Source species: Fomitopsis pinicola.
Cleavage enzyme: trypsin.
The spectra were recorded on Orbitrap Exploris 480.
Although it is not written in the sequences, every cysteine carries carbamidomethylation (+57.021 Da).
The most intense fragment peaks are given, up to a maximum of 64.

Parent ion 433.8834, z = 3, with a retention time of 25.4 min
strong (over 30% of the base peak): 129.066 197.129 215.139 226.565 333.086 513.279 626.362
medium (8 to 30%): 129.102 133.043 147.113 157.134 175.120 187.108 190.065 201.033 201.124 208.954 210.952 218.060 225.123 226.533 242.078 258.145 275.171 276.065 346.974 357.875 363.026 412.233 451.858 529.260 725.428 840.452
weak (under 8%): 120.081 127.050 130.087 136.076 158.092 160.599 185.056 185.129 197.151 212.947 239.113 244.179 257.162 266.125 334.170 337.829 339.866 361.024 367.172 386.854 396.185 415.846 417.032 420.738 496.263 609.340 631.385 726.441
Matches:
* EIGCDVLTHQK 0.75
* ELGCDVLTHQK 0.25
Mass alone cannot separate the I and L versions.
Fragment matches (top candidate):
* 147.113 = y1 +K
* 275.171 = y2 +Q
* 412.233 = y3 +H
* 513.279 = y4 +T
* 626.362 = y5 +L
* 725.428 = y6 +V
* 840.452 = y7 +D
* 420.738 = y7(2+)
* 334.170 = y8(3+) +C
* 529.260 = y9(2+) +G
* 129.102 = y1-H2O
* 130.087 = y1-NH3
* 257.162 = y2-H2O
* 258.145 = y2-NH3
* 609.340 = y5-NH3
* 225.123 = b2-H2O
* 215.139 = a2
* 333.086 = internal-GCD
* 367.172 = internal-THQ
* 133.043 = imm(C(cam))